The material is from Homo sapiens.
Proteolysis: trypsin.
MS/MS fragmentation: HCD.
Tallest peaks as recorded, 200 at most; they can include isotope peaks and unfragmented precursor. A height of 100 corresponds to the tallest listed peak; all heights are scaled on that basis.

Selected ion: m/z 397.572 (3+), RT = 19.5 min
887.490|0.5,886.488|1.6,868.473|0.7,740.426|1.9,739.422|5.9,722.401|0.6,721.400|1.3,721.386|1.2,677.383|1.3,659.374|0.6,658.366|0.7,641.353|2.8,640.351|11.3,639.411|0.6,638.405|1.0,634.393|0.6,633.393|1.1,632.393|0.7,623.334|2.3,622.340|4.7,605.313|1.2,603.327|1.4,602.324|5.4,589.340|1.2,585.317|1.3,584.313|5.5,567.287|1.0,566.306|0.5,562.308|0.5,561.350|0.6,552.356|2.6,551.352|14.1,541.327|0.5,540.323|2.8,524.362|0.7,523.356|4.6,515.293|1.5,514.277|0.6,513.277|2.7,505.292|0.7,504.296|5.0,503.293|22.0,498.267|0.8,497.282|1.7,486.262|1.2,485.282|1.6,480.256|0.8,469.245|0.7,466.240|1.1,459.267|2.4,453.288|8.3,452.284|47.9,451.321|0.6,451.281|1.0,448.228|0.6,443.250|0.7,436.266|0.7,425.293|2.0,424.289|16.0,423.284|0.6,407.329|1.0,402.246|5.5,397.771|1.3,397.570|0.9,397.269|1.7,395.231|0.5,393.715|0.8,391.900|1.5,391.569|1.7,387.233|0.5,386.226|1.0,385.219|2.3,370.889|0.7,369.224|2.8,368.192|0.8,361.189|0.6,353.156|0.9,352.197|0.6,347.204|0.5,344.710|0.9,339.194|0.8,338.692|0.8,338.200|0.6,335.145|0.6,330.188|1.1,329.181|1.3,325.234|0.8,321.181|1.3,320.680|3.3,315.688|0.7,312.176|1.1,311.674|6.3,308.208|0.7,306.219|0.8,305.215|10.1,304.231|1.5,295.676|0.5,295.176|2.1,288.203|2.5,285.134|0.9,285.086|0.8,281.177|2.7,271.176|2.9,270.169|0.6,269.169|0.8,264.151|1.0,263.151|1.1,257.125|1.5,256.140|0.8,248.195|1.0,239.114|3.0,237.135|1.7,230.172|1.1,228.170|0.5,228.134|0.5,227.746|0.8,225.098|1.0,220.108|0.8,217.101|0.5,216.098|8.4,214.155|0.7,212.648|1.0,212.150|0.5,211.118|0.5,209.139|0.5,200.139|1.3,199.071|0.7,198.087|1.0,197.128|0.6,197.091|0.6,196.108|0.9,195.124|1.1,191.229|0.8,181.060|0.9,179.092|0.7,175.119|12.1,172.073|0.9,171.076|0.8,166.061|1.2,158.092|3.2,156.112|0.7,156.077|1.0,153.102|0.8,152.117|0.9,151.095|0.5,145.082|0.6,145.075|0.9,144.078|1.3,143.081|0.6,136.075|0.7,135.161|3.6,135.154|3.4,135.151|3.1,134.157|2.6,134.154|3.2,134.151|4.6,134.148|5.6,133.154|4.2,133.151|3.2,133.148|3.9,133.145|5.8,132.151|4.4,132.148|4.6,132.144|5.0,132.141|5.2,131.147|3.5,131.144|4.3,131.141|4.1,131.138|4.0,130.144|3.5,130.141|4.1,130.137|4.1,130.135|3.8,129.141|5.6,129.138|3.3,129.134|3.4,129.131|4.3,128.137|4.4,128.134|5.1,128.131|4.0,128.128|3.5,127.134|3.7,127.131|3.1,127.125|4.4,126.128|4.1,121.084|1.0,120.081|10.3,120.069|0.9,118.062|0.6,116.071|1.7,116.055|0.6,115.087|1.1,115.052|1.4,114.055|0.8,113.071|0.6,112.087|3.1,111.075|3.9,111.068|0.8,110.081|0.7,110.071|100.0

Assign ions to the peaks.
110.071: imm(H); 111.075: imm(H) iso1; 112.087: imm(R-NH3); 120.081: imm(F); 121.084: imm(F) iso1; 126.128: reporter; 127.125: reporter; 127.131: reporter; 127.134: reporter; 128.128: reporter; 128.131: reporter; 128.134: reporter; 128.137: reporter; 129.131: reporter; 129.134: reporter; 129.138: reporter; 129.141: reporter; 130.135: reporter; 130.137: reporter; 130.141: reporter; 130.144: reporter; 131.138: reporter; 131.141: reporter; 131.144: reporter; 131.147: reporter; 132.141: reporter; 132.144: reporter; 132.148: reporter; 132.151: reporter; 133.145: reporter; 133.148: reporter; 133.151: reporter; 133.154: reporter; 134.148: reporter; 134.151: reporter; 134.154: reporter; 134.157: reporter; 135.151: reporter; 135.154: reporter; 135.161: reporter; 158.092: y1-NH3; 175.119: y1; 198.087: internal-TN-H2O; 200.139: internal-NL-CO; 209.139: internal-VH-CO; 211.118: internal-HT-CO; 216.098: internal-TN; 217.101: internal-TN iso1; 228.134: internal-NL; 237.135: internal-VH; 239.114: internal-HT; 271.176: y2-NH3; 288.203: y2; 305.215: cleaved tag; 306.219: cleaved tag iso1; 311.674: y5-H2O^2; 312.176: y5-H2O^2 iso1; 320.680: y5^2; 321.181: y5^2 iso1; 329.181: internal-TNL; 335.145: internal-HTN-H2O; 344.710: b3^2; 353.156: internal-HTN; 385.219: y3-NH3; 391.569: prec-H2O^3; 391.900: prec-H2O^3 iso1; 395.231: b4^2; 397.570: prec^3; 402.246: y3; 424.289: a1; 425.293: a1 iso1; 443.250: b5-H2O^2; 452.284: b1; 453.288: b1 iso1; 466.240: internal-HTNL; 485.282: y4-H2O; 486.262: y4-NH3; 503.293: y4; 504.296: y4 iso1; 523.356: a2; 524.362: a2 iso1; 551.352: b2; 552.356: b2 iso1; 622.340: y5-H2O; 640.351: y5; 641.353: y5 iso1; 739.422: y6; 740.426: y6 iso1

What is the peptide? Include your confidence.
(+304.21)-FVHTNLR
Estimated confidence: 99%

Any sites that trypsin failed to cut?
No missed cleavages.